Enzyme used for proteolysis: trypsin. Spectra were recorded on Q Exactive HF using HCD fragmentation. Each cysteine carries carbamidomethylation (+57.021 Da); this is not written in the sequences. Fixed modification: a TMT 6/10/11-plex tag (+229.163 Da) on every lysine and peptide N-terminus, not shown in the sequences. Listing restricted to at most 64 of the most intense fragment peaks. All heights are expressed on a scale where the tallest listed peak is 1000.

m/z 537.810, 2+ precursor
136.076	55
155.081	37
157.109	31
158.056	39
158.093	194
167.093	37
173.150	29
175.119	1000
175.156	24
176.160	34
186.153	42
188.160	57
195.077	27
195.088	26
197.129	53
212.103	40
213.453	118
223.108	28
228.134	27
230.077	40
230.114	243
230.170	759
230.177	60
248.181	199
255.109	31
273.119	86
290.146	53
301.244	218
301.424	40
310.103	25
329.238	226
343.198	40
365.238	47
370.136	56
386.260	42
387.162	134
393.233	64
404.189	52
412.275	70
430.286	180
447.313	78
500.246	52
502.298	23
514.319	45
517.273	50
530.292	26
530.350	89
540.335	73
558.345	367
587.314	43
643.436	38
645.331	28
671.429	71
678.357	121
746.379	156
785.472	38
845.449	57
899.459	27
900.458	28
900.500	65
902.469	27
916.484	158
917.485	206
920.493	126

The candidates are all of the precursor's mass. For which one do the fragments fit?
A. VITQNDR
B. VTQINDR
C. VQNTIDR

Selected: B, VTQINDR.

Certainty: 0.99
Peak annotations:
175.119  y(1)
230.170  cleaved tag
558.345  b(3)
230.114  int(TQ)
329.238  b(1)
301.244  a(1)
158.093  y(1)-NH3
430.286  b(2)
746.379  y(6)
387.162  y(3)-NH3
530.350  a(3)
273.119  y(2)-NH3
540.335  b(3)-H2O
671.429  b(4)
412.275  b(2)-H2O
900.500  b(6)
290.146  y(2)
404.189  y(3)
500.246  y(4)-NH3
517.273  y(4)
230.077  int(ND)
343.198  int(TQI)
212.103  int(TQ-H2O)
785.472  b(5)
643.436  a(4)
157.109  y(1)-H2O
645.331  y(5)
228.134  int(IN)